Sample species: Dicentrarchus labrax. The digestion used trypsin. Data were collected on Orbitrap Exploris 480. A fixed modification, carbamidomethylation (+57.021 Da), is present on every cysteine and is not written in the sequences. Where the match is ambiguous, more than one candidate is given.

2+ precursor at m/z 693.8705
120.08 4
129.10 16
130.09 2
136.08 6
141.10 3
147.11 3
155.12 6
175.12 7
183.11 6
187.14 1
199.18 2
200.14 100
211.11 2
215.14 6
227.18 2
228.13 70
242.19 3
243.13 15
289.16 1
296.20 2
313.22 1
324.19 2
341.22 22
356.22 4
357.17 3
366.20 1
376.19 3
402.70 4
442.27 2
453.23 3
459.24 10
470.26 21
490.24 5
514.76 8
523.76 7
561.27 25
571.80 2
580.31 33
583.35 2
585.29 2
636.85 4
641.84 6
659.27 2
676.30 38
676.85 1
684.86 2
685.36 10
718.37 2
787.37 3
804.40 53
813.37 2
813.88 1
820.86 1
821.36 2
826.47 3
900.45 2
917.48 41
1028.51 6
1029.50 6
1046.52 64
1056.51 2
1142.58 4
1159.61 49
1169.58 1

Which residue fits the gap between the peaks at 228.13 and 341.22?
With a residue mass of 113.08, leucine or isoleucine (L/I) matches the gap of 113.09.

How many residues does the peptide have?
12 residues long.

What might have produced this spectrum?
NIIEIKDANSNR
ID confidence: 99%
Other contenders: nothing close

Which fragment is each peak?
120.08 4 unknown
129.10 16 unknown
130.09 2 unknown
136.08 6 unknown
141.10 3 unknown
147.11 3 unknown
155.12 6 unknown
175.12 7 y1
183.11 6 unknown
187.14 1 unknown
199.18 2 internal II-CO
200.14 100 a2
211.11 2 b2-NH3
215.14 6 internal IE-CO
227.18 2 internal II
228.13 70 b2
242.19 3 internal IK
243.13 15 internal IE
289.16 1 y2
296.20 2 unknown
313.22 1 a3
324.19 2 b3-NH3
341.22 22 b3
356.22 4 internal IIE
357.17 3 unknown
366.20 1 unknown
376.19 3 y3
402.70 4 y7++
442.27 2 a4
453.23 3 b4-NH3
459.24 10 y8++
470.26 21 b4
490.24 5 y4
514.76 8 y9-H2O++
523.76 7 y9++
561.27 25 y5
571.80 2 y10-NH3++
580.31 33 y10++
583.35 2 b5
585.29 2 unknown
636.85 4 y11++
641.84 6 unknown
659.27 2 y6-NH3
676.30 38 y6
676.85 1 unknown
684.86 2 parent-H2O++
685.36 10 parent-NH3++
718.37 2 unknown
787.37 3 y7-NH3
804.40 53 y7
813.37 2 unknown
813.88 1 unknown
820.86 1 unknown
821.36 2 unknown
826.47 3 b7
900.45 2 y8-NH3
917.48 41 y8
1028.51 6 y9-H2O
1029.50 6 y9-NH3
1046.52 64 y9
1056.51 2 unknown
1142.58 4 y10-NH3
1159.61 49 y10
1169.58 1 unknown

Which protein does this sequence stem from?
Alpha-2-macroglobulin (LOC127362163, A0A8P4KEH9), residues 161 to 172; number of other genes with the same peptide: 1.